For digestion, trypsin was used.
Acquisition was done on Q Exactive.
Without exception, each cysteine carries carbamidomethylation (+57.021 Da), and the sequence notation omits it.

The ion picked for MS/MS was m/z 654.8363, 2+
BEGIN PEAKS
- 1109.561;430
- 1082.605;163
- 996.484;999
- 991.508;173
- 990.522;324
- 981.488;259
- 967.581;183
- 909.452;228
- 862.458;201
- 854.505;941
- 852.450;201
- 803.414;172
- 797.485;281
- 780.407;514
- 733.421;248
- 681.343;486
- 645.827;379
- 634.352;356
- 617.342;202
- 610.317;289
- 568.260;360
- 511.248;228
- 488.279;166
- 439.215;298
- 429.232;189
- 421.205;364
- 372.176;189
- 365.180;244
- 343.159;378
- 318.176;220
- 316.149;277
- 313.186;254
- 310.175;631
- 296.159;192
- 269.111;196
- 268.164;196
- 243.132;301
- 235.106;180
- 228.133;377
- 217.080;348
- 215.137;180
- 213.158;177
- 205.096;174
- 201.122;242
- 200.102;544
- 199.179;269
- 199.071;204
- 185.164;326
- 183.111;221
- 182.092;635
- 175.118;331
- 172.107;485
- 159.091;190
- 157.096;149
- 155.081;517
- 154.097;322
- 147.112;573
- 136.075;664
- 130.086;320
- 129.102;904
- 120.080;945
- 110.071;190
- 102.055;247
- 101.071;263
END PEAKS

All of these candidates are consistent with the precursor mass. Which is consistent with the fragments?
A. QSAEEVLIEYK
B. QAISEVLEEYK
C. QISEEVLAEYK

B, sequence QAISEVLEEYK. Matched b and y ions: 3 for A, 11 for B and 3 for C.

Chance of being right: 99%
Assigned peaks:
y8+	996.484
y1-H2O+	129.102
Imm-Y	136.075
b2-H2O+	182.092
y2+	310.175
y1+	147.112
b2+	200.102
y6+	780.407
y5+	681.343
a2+	172.107
y9+	1109.561
prec-H2O++	645.827
y3-H2O+	421.205
y4+	568.260
internal SE	217.080
internal VL-CO	185.164
y1-NH3+	130.086
internal LE	243.132
y3+	439.215
b6-H2O+	610.317
internal SEV	316.149
a1+	101.071
b9-H2O+	981.488
b3+	313.186
Imm-E	102.055
internal IS	201.122
b5-H2O+	511.248
y7+	909.452
internal IS-H2O	183.111
internal SE-H2O	199.071
b8-H2O+	852.450
b3-NH3+	296.159
internal LEE	372.176
internal ISEV	429.232
internal LE-CO	215.137
internal VL	213.158